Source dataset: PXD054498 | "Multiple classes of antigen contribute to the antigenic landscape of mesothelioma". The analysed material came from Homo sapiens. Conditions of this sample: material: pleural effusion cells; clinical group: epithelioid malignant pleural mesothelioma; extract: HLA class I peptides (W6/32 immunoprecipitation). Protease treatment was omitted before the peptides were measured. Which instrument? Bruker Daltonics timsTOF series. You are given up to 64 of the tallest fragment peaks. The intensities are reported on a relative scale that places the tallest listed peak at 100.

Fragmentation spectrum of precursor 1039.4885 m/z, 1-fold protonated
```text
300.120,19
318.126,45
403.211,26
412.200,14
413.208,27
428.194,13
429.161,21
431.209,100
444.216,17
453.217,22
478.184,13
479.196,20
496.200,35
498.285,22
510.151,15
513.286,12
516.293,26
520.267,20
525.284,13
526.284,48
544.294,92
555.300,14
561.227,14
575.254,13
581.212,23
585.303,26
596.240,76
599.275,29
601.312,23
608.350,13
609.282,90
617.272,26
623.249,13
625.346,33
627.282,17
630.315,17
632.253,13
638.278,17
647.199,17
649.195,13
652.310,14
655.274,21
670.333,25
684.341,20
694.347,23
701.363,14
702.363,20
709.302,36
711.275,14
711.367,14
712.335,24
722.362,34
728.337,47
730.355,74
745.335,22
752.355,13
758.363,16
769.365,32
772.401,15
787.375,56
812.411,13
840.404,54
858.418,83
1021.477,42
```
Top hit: TSELLGEGAY (very high, 99%)
PTMs: none
Calculated mass: 1038.4870 Da
Mass error: -5.5 ppm
Explained intensity: 49%
Species: Homo sapiens
Residues the ladder does not order: T1-E3
Interpreted peaks: 318.126 is b_3 | 403.211 is a_4 | 431.209 is b_4 | 478.184 is y_5-H2O | 496.200 is y_5 | 516.293 is a_5 | 526.284 is b_5-H2O | 544.294 is b_5 | 601.312 is b_6 | 609.282 is y_6 | 702.363 is a_7 | 722.362 is y_7 | 730.355 is b_7 | 769.365 is b_8-H2O | 787.375 is b_8 | 840.404 is b_9-H2O | 858.418 is b_9 | 1021.477 is parent-H2O